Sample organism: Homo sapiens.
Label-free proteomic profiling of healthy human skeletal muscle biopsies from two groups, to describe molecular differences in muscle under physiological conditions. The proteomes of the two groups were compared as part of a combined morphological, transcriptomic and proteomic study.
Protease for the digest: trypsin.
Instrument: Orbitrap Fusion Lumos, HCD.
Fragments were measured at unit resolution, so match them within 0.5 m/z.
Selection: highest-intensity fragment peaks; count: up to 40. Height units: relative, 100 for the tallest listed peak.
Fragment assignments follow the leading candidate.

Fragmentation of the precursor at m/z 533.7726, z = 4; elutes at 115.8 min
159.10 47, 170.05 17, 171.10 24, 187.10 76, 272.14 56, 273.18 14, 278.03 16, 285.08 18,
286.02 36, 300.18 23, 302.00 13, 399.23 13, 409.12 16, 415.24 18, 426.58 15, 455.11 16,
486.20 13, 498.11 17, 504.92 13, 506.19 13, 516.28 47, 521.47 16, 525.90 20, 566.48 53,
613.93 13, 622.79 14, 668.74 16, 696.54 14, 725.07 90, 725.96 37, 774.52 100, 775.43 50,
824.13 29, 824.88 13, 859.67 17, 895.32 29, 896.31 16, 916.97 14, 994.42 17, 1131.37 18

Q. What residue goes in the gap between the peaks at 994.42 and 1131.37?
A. Measured gap 136.95 versus residue mass 137.06: a match to histidine (H).

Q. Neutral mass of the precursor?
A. Result 2131.061 Da; calc: (m/z − 1.00728) × 4.

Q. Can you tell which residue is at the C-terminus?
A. Lysine, written K.

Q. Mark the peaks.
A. 278.03 [y2], 409.12 [y3], 895.32 [y7], 994.42 [y8], 1131.37 [y9], 566.48 [y9²⁺], 622.79 [y10²⁺], 696.54 [y11²⁺], 725.07 [y12²⁺], 774.52 [y13²⁺], 824.13 [y14²⁺], 859.67 [y15²⁺], 916.97 [y16²⁺], 300.18 [b2], 415.24 [b3], 486.20 [b4], 272.14 [a2], 159.10 [imm W], 896.31 [y7+i]

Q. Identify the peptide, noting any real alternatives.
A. LWDAVVGFLHVFAHMMMK
Posterior probability: 99%